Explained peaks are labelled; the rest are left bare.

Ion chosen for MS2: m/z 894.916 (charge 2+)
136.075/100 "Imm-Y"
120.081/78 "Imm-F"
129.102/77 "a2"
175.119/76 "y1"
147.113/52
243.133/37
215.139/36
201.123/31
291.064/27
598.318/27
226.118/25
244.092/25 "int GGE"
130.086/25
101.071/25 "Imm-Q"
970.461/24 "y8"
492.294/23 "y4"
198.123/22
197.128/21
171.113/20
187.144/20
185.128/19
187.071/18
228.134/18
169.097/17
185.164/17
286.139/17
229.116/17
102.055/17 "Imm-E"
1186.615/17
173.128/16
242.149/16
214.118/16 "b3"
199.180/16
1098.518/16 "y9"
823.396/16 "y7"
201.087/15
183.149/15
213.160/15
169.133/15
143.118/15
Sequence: VGGEANYQFTDDFGLR, 90%
PTMs: none
Formula: C79H113N21O27
Calculated monoisotopic mass: 1787.8115 Da
Cleavages seen: 6 of 15

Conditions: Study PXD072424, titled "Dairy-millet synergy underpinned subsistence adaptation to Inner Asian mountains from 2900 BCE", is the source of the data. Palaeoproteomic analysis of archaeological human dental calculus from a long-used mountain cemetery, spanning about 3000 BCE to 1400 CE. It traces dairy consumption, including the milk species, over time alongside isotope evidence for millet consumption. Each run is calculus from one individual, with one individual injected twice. Experimental condition: organism: Homo sapiens; material: dental calculus; extract: EDTA demineralization, FASP tryptic digest. Protein cleavage by trypsin. The mass spectrometer was Q Exactive HF.